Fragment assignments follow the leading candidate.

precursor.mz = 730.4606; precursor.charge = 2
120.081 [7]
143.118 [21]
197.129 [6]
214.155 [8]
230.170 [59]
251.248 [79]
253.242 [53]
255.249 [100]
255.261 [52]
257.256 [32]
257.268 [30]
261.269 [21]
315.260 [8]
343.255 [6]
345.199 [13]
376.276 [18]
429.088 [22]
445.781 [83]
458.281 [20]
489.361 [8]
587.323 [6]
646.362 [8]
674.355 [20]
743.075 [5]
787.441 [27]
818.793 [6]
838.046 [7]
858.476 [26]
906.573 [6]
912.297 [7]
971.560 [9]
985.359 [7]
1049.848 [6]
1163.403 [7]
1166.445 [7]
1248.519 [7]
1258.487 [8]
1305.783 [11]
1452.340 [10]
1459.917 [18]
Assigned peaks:
intact tag	230.170
a1	315.260
b1	343.255
y1	376.276
b2	458.281
y2	489.361
b3	587.323
a4	646.362
b4	674.355
b5	787.441
b6	858.476
b7	971.560
precursor	1459.917
Rank 1: (tmt)-LDESLALLK(tmt)
Estimated confidence: firm, 99%
Mods: a TMT 6/10/11-plex tag on the N-terminus and a TMT 6/10/11-plex tag on K9; Chemical formula: C61[13C]8H120N12[15N]2O19; Precursor mass error: +0.2 ppm; Backbone bonds with an ion: 8 of 8; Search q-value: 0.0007; Precursor neutral mass: 1458.907 Da; Order not shown by the fragments: none

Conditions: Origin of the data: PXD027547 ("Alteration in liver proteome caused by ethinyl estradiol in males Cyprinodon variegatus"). Material from Cyprinodon variegatus was analysed. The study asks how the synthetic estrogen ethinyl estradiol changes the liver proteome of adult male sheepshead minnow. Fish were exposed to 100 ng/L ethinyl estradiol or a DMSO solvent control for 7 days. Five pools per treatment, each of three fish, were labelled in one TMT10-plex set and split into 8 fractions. Recorded for this sample: run type: fraction series; material: liver; sex: male; TMT mix: 5 ethinyl estradiol 100 ng/L pools and 5 solvent control (DMSO) pools; time: 7 days exposure. Proteins were digested with trypsin. Acquisition instrument: LTQ Orbitrap Elite.